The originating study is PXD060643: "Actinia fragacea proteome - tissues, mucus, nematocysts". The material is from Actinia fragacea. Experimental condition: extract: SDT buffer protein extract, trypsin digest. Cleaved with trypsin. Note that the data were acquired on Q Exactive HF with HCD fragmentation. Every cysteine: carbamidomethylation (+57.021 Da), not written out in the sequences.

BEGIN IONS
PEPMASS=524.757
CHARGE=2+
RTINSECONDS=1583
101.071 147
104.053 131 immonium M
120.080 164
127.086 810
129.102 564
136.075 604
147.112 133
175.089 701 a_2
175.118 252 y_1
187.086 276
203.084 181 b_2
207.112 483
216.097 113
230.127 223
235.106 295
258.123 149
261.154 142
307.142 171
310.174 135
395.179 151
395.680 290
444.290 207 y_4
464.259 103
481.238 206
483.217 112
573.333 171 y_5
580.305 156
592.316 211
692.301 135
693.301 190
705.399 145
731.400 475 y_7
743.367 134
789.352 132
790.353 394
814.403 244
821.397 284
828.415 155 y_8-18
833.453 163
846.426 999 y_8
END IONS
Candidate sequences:
1) AMDGTEGLVR [99%]
Mods: none
Elemental formula: C42H73N13O16S
Calculated mass: 1047.5019 Da
Share of listed intensity explained: 31%
Backbone bonds with an ion: 5 of 9
From protein: ATP synthase subunit beta (LOC116305101, A0A6P8IV21)
Position in protein: 140-149
Neutral mass: 1047.499 Da
Cleavage: one end was not made by the enzyme